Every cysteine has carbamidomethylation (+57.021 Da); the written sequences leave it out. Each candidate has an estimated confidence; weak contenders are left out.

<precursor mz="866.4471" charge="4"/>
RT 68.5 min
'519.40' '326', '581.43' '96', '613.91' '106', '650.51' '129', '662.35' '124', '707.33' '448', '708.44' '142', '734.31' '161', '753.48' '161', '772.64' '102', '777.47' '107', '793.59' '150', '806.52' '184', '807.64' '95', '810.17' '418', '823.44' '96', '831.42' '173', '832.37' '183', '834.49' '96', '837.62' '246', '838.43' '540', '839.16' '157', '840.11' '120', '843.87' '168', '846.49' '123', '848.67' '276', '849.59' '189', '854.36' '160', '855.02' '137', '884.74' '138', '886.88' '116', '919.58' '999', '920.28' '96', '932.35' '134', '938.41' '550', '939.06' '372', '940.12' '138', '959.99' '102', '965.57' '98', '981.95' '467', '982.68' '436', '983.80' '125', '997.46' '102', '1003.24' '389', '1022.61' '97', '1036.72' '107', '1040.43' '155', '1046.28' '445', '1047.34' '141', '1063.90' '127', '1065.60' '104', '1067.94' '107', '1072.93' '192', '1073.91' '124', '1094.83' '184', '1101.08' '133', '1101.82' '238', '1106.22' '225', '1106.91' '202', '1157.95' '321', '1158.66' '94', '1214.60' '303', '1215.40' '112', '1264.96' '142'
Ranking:
- VRGMDIVIVTTANTDEEAR(cit)ELLTQVGMPFQK 30%
- VRGMDIVIVTTANTDEEARELLTQ(deam)VGMPFQK 25%
- VRGMDIVIVTTAN(deam)TDEEARELLTQVGMPFQK 20%
- VRGMDIVIVTTANTDEEARELLTQVGMPFQK as its M+1 isotope 10%
Taxon: Bacillus subtilis
Peak annotations, taking the likeliest candidate:
'519.40' '326' <y4>, '581.43' '96' <unknown>, '613.91' '106' <unknown>, '650.51' '129' <y5>, '662.35' '124' <unknown>, '707.33' '448' <y6>, '708.44' '142' <y6 M+1>, '734.31' '161' <unknown>, '753.48' '161' <b7-H2O>, '772.64' '102' <unknown>, '777.47' '107' <unknown>, '793.59' '150' <unknown>, '806.52' '184' <y7>, '807.64' '95' <y7 M+1>, '810.17' '418' <y14^2 or b22^3>, '823.44' '96' <unknown>, '831.42' '173' <unknown>, '832.37' '183' <unknown>, '834.49' '96' <unknown>, '837.62' '246' <unknown>, '838.43' '540' <unknown>, '839.16' '157' <unknown>, '840.11' '120' <unknown>, '843.87' '168' <unknown>, '846.49' '123' <unknown>, '848.67' '276' <unknown>, '849.59' '189' <unknown>, '854.36' '160' <unknown>, '855.02' '137' <unknown>, '884.74' '138' <b8>, '886.88' '116' <unknown>, '919.58' '999' <b25^3>, '920.28' '96' <unknown>, '932.35' '134' <unknown>, '938.41' '550' <unknown>, '939.06' '372' <y16^2>, '940.12' '138' <unknown>, '959.99' '102' <unknown>, '965.57' '98' <b9-H2O>, '981.95' '467' <unknown>, '982.68' '436' <unknown>, '983.80' '125' <unknown>, '997.46' '102' <unknown>, '1003.24' '389' <unknown>, '1022.61' '97' <unknown>, '1036.72' '107' <unknown>, '1040.43' '155' <unknown>, '1046.28' '445' <unknown>, '1047.34' '141' <unknown>, '1063.90' '127' <unknown>, '1065.60' '104' <unknown>, '1067.94' '107' <unknown>, '1072.93' '192' <unknown>, '1073.91' '124' <unknown>, '1094.83' '184' <unknown>, '1101.08' '133' <unknown>, '1101.82' '238' <b20^2>, '1106.22' '225' <unknown>, '1106.91' '202' <unknown>, '1157.95' '321' <b21^2>, '1158.66' '94' <unknown>, '1214.60' '303' <b22^2>, '1215.40' '112' <unknown>, '1264.96' '142' <unknown>

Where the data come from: The sample is from Bacillus subtilis subsp. subtilis str. 168. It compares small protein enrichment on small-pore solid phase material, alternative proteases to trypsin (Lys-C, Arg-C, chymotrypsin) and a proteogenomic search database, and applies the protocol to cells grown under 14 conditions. Sample details: strain: 168 trp+; material: cells (intracellular proteins); extract: Lys-C digest; method: LTQ Orbitrap Elite, CID. The peptides come from proteins digested with trypsin. Method used for fragmentation: CID. Fragment m/z values are accurate only to about 0.5.